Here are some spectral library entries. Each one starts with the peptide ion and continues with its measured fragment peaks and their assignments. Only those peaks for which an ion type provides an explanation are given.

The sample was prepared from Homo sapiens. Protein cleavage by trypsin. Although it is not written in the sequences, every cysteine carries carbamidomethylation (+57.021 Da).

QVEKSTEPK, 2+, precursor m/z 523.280
pk 129.102 48 = y1-H2O, pk 130.087 10 = y1-NH3, pk 147.113 17 = y1, pk 200.140 3 = a2, pk 228.135 23 = b2
pk 229.117 8 = y4-NH3^2+, pk 329.180 6 = a3, pk 357.179 4 = b3, pk 450.245 4 = y8-H2O^2+, pk 671.373 4 = y6-H2O
pk 689.383 71 = y6, pk 800.414 32 = y7-H2O, pk 818.425 100 = y7, pk 917.499 8 = y8
Confidence in the match: 95%

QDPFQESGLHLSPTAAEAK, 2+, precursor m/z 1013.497
pk 120.081 4 = imm. F, pk 129.103 11 = y1-H2O, pk 130.086 6 = y1-NH3, pk 147.113 13 = y1, pk 200.140 4 = y2-H2O
pk 217.134 8 = int(PF-CO), pk 218.150 25 = y2, pk 226.083 4 = b2-H2O, pk 244.093 11 = b2, pk 245.128 7 = int(PF)
pk 258.109 5 = int(QE), pk 324.119 7 = b3-NH3, pk 329.182 8 = y3-H2O, pk 347.192 8 = y3, pk 373.187 20 = int(PFQ)
pk 418.229 11 = y4, pk 488.214 7 = b4, pk 489.267 6 = y5, pk 502.229 7 = int(PFQE), pk 599.249 8 = b5-NH3
pk 687.366 37 = y7, pk 728.288 9 = b6-NH3, pk 774.400 48 = y8, pk 887.482 28 = y9, pk 1004.500 11 = precursor-H2O^2+
pk 1024.541 43 = y10, pk 1122.487 13 = b10-NH3, pk 1139.522 7 = b10, pk 1194.645 16 = y12, pk 1235.569 11 = b11-NH3
pk 1281.682 42 = y13, pk 1321.631 4 = b12-H2O, pk 1339.638 5 = b12, pk 1392.702 8 = y14-H2O, pk 1410.724 26 = y14
pk 1520.771 9 = y15-H2O, pk 1521.747 10 = y15-NH3, pk 1538.768 21 = y15, pk 1662.776 5 = b16-NH3, pk 1685.845 8 = y16
pk 1765.875 16 = y17-NH3, pk 1782.904 100 = y17, pk 1790.845 13 = b17-H2O, pk 1791.815 9 = b17-NH3
Confidence in the match: 99%